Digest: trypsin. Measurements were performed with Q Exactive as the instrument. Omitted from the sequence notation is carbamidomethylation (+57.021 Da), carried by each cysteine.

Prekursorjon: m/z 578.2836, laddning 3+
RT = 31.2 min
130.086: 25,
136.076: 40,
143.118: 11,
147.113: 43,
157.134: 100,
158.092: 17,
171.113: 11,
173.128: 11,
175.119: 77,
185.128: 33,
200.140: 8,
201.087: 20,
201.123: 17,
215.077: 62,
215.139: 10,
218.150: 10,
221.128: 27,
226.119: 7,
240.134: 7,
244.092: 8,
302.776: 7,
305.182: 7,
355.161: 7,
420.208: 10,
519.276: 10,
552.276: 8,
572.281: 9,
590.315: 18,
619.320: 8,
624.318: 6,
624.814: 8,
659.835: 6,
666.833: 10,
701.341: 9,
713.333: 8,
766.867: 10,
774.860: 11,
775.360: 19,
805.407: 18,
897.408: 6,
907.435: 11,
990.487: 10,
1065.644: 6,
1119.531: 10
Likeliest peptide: ALDDAKQ(deam)NASQAVDSAK - 85% or ALDDAKQN(deam)ASQAVDSAK - 15%
PTMs: deamidation on Q7
Calculated monoisotopic mass: 1731.8275 Da
Precursor error: +0.8 ppm
Share of listed intensity explained: 54%
Bond coverage: 12 of 16
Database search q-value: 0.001
Observed mass: 1731.829 Da
Order not shown by the fragments: A1-L2, N8-A9, S10-Q11
Peak assignments (best match):
- 157.134: a2
- 147.113: y1
- 185.128: b2
- 130.086: y1-NH3
- 775.360: y15++ iso1
- 590.315: y6
- 805.407: y8
- 201.123: y2-NH3
- 143.118: int. AV-CO
- 171.113: int. AV
- 774.860: y15++
- 218.150: y2
- 990.487: y10
- 519.276: y5
- 1119.531: y11
- 420.208: y4
- 701.341: y7-NH3
- 572.281: parent-H2O+++
- 200.140: y2-H2O
- 624.814: y12++ iso1
- 244.092: int. Q(deam)N
- 305.182: y3
- 659.835: y13++
- 624.318: y12++